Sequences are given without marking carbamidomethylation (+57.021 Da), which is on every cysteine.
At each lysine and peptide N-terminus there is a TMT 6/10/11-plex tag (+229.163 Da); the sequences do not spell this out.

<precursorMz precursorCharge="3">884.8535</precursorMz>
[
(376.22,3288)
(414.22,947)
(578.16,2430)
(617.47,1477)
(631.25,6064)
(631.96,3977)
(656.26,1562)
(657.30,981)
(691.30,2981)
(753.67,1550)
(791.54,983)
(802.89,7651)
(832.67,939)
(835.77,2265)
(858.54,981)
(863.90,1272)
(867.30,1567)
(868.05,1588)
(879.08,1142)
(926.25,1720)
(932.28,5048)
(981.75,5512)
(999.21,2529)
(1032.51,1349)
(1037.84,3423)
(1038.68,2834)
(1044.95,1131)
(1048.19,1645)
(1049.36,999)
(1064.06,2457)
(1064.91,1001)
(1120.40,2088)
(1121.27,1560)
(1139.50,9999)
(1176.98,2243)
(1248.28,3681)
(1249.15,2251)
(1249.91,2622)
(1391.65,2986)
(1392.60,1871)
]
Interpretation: ALIEFTKPFVEEVISDK
ID confidence: 99%
Modified residues: only the fixed ones
Theoretical neutral mass: 2651.5394 Da
Precursor error: -0.3 ppm
Bond coverage: 13 of 16
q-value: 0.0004
Protein: Glomulin (Glmn, Q8BZM1)
Position in protein: 179-195
Protein's organism: Mus musculus
Peak identities:
[
(376.22,3288) <y1>
(414.22,947) <b2>
(578.16,2430) <y3>
(617.47,1477) <y12+++>
(631.25,6064) <b7++>
(631.96,3977) <none>
(656.26,1562) <b4>
(657.30,981) <none>
(691.30,2981) <y4>
(753.67,1550) <b9++>
(791.54,983) <none>
(802.89,7651) <b10++>
(832.67,939) <none>
(835.77,2265) <none>
(858.54,981) <b11-H2O++>
(863.90,1272) <none>
(867.30,1567) <b11++>
(868.05,1588) <none>
(879.08,1142) <p-H2O+++>
(926.25,1720) <none>
(932.28,5048) <b12++>
(981.75,5512) <b13++>
(999.21,2529) <y13++>
(1032.51,1349) <none>
(1037.84,3423) <b14++>
(1038.68,2834) <none>
(1044.95,1131) <none>
(1048.19,1645) <none>
(1049.36,999) <none>
(1064.06,2457) <y14++>
(1064.91,1001) <none>
(1120.40,2088) <y15++>
(1121.27,1560) <none>
(1139.50,9999) <b16++>
(1176.98,2243) <y16++>
(1248.28,3681) <none>
(1249.15,2251) <none>
(1249.91,2622) <none>
(1391.65,2986) <y10>
(1392.60,1871) <y10 isotope>
]

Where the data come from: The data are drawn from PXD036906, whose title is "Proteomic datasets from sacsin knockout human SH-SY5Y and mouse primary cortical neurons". This one is from Mus musculus. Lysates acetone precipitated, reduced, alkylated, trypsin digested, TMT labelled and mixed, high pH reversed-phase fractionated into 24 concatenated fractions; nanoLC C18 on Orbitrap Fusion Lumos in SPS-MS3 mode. The proteins had been digested by trypsin. Fragmentation type: CID. MS2 resolution: low (0.5 m/z tolerance).